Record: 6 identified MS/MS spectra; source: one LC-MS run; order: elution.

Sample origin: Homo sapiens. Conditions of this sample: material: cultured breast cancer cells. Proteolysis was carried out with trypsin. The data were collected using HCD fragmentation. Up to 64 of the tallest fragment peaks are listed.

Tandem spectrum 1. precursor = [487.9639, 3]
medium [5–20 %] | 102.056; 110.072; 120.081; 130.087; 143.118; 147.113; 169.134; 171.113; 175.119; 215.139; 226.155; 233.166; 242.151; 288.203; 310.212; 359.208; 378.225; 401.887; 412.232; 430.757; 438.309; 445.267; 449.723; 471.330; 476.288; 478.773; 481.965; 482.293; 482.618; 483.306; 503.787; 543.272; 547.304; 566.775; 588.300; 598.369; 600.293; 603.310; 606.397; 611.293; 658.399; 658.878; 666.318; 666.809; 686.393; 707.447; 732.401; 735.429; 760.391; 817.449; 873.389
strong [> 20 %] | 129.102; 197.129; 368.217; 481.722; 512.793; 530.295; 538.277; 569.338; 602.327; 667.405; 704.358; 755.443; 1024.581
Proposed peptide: KPVLPATPKPQSAK
How sure: confident
Modified residues: none
Monoisotopic mass: 1460.8715 Da
From protein: Tyrosine-protein kinase ABL1 (ABL1, P00519)
Residues: 957-970
Ions assigned: y1-H2O = 129.102, y1-NH3 = 130.087, y1 = 147.113, b2 = 226.155, internal PVL = 310.212, y7++ = 378.225, b4 = 438.309, y13+++ = 445.267, p-H2O+++ = 481.965, p-NH3+++ = 482.293, y10-H2O++ = 503.787, y10++ = 512.793, y5 = 530.295, y11++ = 569.338, b6 = 606.397, y13-NH3++ = 658.878, b7 = 707.447, y7 = 755.443, y10 = 1024.581

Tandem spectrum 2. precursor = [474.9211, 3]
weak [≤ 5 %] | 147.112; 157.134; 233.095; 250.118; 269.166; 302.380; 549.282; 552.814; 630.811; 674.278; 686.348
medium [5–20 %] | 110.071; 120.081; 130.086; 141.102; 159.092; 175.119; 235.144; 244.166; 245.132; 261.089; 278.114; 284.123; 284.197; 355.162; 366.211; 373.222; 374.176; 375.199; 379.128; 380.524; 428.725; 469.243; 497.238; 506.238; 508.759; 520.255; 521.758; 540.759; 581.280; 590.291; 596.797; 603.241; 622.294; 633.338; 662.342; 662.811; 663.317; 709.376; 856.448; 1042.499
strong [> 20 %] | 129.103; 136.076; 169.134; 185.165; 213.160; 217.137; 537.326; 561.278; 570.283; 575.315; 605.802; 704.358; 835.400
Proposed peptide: VLAPGEFGN[Deamidated]HRPK
How sure: confident
Modified residues: deamidation on N9
Monoisotopic mass: 1421.7415 Da
From protein: BMP-2-inducible protein kinase (BMP2K, Q9NSY1)
Residues: 398-410
Ions assigned: Imm-H = 110.071, Imm-F = 120.081, y1-H2O = 129.103, y1-NH3 = 130.086, y1 = 147.112, a2 = 185.165, b2 = 213.160, y2 = 244.166, y4++ = 269.166, internal PGE = 284.123, b3 = 284.197, internal APGE = 355.162, y10+++ = 380.524, y7++ = 428.725, p-NH3+++ = 469.243, y9++ = 521.758, y4 = 537.326, y10-H2O++ = 561.278, y10++ = 570.283, b11++ = 590.291, y11-H2O++ = 596.797, internal PGEFGN[Deamidated] = 603.241, y11++ = 605.802, y12++ = 662.342, y6 = 709.376, y7 = 856.448, y9 = 1042.499

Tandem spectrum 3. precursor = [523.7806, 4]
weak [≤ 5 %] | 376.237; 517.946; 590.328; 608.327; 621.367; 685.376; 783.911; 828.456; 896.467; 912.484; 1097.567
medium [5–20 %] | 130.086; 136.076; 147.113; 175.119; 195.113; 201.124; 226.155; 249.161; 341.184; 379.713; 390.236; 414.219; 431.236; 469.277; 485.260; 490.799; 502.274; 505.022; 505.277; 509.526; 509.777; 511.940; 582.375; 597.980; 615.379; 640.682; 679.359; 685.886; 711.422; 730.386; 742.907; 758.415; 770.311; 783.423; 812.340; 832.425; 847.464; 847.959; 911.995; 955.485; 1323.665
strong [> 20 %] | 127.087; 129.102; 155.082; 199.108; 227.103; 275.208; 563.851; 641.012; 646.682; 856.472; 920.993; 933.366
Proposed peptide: GPPEGGLNEDERLLPKDKK
How sure: confident
Modified residues: none
Monoisotopic mass: 2091.0960 Da
From protein: Tyrosine-protein kinase ABL1 (ABL1, P00519)
Residues: 578-596
Ions assigned: a2 = 127.087, y1-H2O = 129.102, y1-NH3 = 130.086, y1 = 147.113, b2 = 155.082, internal PP = 195.113, internal PE-CO = 199.108, internal PK = 226.155, internal PE = 227.103, y2 = 275.208, internal PKD = 341.184, y9+++ = 376.237, y3 = 390.236, internal PKDK = 469.277, y17++++ = 485.260, y18++++ = 509.526, y18++++ iso1 = 509.777, y9++ = 563.851, y5 = 615.379, y10++ = 621.367, y17+++ = 646.682, y11++ = 685.886, y12++ = 742.907, y15-H2O++ = 847.464, y15-NH3++ = 847.959, y15++ = 856.472, y16-H2O++ = 911.995, y16-NH3++ = 912.484, y16++ = 920.993

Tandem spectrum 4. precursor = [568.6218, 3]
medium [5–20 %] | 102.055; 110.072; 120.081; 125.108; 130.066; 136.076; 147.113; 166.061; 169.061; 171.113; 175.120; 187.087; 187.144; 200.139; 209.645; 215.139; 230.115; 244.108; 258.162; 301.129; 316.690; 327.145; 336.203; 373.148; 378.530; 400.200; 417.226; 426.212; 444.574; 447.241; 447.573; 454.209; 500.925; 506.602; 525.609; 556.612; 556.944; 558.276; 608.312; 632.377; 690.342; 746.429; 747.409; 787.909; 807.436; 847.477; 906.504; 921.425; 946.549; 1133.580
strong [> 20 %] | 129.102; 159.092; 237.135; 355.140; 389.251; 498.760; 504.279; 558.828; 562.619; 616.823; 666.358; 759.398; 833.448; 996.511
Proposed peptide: EGWVVHYSNKDTLR
How sure: confident
Modified residues: none
Monoisotopic mass: 1702.8427 Da
From protein: Serine/threonine-protein kinase D2 (PRKD2, Q9BZL6)
Residues: 401-414
Ions assigned: a1 = 102.055, Imm-H = 110.072, Imm-Y = 136.076, Imm-W = 159.092, b2-H2O = 169.061, y1 = 175.120, internal TL-CO = 187.144, internal TL = 215.139, internal VH = 237.135, internal GW = 244.108, internal HY = 301.129, y5++ = 316.690, internal VVH = 336.203, b3-H2O = 355.140, b3 = 373.148, y3 = 389.251, internal VHY = 400.200, y7++ = 417.226, y11+++ = 444.574, b4-H2O = 454.209, y8++ = 498.760, y4 = 504.279, y12+++ = 506.602, y13+++ = 525.609, p-H2O+++ = 562.619, y10-NH3++ = 608.312, y10++ = 616.823, y5 = 632.377, y11++ = 666.358, b6-H2O = 690.342, y12++ = 759.398, y13++ = 787.909, y7 = 833.448, y8 = 996.511, y9 = 1133.580

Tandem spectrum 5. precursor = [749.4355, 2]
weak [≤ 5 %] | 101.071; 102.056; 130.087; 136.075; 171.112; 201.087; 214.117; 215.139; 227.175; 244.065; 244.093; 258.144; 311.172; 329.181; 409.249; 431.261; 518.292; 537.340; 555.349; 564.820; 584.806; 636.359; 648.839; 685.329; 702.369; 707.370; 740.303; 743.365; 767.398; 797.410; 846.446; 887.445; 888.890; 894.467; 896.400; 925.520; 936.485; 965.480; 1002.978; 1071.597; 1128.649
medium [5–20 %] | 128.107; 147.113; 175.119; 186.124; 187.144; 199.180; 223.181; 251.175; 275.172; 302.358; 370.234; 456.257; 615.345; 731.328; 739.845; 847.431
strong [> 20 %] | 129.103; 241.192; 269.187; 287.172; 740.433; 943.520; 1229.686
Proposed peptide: [Acetyl]-IITGKPSGAISGVQK
How sure: confident
Modified residues: acetylation on the N-terminus
Monoisotopic mass: 1496.8562 Da
From protein: Serine/threonine-protein kinase TBK1 (TBK1, Q9UHD2)
Residues: 237-251
Ions assigned: Imm-Q = 101.071, a1 = 128.107, y1-H2O = 129.103, y1-NH3 = 130.087, y1 = 147.113, internal GK = 186.124, internal IT-CO = 187.144, internal IT = 215.139, a2 = 241.192, b2-H2O = 251.175, y2-NH3 = 258.144, b2 = 269.187, y2 = 275.172, internal TGK = 287.172, internal SGAI = 329.181, b3 = 370.234, b4-H2O = 409.249, y4 = 431.261, y5 = 518.292, b5-H2O = 537.340, b5 = 555.349, y12++ = 564.820, y13++ = 615.345, p-H2O++ = 740.433, y10 = 943.520, y13 = 1229.686

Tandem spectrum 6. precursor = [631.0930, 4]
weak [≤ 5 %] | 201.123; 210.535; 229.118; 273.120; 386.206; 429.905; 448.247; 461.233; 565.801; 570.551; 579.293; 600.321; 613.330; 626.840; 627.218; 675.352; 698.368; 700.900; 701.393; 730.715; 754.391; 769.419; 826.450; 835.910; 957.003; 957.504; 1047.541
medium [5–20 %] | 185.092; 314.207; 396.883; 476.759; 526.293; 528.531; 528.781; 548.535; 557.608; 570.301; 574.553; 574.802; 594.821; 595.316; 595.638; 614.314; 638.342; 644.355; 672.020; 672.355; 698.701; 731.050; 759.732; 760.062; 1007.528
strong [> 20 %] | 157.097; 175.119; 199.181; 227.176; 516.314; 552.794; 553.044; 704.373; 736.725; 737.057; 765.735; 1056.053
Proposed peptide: LISPPTNFNHLVHVGPANGRPGAR
How sure: confident
Modified residues: none
Monoisotopic mass: 2520.3462 Da
From protein: Serine/threonine-protein kinase MRCK gamma (CDC42BPG, Q6DT37)
Residues: 1436-1459
Ions assigned: internal VG = 157.097, y1 = 175.119, internal SP = 185.092, a2 = 199.181, internal IS = 201.123, b2 = 227.176, b3 = 314.207, y12+++ = 396.883, y13+++ = 429.905, y9++ = 448.247, y10++ = 476.759, y11++ = 526.293, y21++++ = 552.794, y21++++ iso1 = 553.044, y22++++ = 574.553, y22++++ iso1 = 574.802, y12++ = 594.821, y17+++ = 600.321, p-NH3++++ = 626.840, y18+++ = 638.342, y13++ = 644.355, y19+++ = 672.020, y19+++ iso1 = 672.355, y14++ = 700.900, y20+++ = 704.373, y21+++ = 736.725, y21+++ iso1 = 737.057, y22+++ = 765.735, y15++ = 769.419, y16++ = 826.450, y18++ = 957.003, y18++ iso1 = 957.504, y19++ = 1007.528, y20-NH3++ = 1047.541, y20++ = 1056.053